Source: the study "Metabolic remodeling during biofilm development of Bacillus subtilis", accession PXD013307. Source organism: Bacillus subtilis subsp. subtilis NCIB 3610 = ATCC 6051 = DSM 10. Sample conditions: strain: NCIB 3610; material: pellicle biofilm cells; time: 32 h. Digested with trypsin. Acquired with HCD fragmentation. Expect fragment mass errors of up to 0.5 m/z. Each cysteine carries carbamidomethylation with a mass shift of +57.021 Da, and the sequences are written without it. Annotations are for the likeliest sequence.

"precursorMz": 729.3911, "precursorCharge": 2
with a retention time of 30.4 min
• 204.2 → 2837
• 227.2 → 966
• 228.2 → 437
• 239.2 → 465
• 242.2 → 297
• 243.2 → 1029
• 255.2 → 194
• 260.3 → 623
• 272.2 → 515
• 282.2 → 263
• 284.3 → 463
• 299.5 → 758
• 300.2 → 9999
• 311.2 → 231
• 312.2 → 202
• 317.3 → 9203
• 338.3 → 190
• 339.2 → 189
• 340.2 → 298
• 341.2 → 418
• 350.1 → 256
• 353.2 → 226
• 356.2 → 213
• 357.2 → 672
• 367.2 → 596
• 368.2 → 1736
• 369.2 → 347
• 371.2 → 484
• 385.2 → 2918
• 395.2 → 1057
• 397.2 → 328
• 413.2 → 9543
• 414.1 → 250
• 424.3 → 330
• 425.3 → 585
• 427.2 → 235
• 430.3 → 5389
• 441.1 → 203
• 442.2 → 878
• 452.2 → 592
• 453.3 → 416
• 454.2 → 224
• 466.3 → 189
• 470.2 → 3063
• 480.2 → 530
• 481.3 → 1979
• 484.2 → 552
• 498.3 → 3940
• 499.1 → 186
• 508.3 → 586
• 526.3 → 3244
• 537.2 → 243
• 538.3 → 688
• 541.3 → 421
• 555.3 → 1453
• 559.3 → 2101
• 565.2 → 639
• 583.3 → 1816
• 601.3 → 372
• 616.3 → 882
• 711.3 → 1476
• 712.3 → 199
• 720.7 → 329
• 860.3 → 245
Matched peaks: 341.2 is b3, 368.2 is b6²⁺, 452.2 is b4-NH3, 559.3 is y9²⁺, 616.3 is y10²⁺
Proposed peptides:
  NIIQHEVDSFKK (50%)
Observed mass: 1456.768 Da